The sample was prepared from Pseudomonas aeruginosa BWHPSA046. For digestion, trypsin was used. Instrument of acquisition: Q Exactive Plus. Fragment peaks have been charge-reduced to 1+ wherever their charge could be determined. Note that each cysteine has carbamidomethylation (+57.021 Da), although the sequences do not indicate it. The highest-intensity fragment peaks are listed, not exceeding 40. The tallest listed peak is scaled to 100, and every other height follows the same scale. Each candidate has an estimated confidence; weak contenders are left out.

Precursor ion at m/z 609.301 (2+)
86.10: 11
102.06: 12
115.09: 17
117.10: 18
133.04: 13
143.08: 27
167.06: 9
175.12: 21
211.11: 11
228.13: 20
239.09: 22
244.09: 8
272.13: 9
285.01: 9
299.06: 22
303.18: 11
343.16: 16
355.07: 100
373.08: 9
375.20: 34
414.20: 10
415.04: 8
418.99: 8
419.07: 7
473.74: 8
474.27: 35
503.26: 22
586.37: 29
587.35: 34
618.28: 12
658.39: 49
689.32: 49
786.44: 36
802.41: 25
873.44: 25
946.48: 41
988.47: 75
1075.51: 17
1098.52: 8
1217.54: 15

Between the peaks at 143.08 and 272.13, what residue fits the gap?
Observed difference: 129.05. Matching residue: glutamate (E). Residue mass: 129.04.

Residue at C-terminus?
That is arginine (R).

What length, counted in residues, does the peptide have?
11 residues in total.

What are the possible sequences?
1. AAECQALVAER (99%)

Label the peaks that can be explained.
y1	175.12
y3	375.20
y4	474.27
y5	587.35
y6	658.39
y7	786.44
y8	946.48
y8^2	473.74
y9	1075.51
b2	143.08
b3	272.13
a2	115.09
Imm-L/I	86.10
Imm-E	102.06
Imm-C(cam)	133.04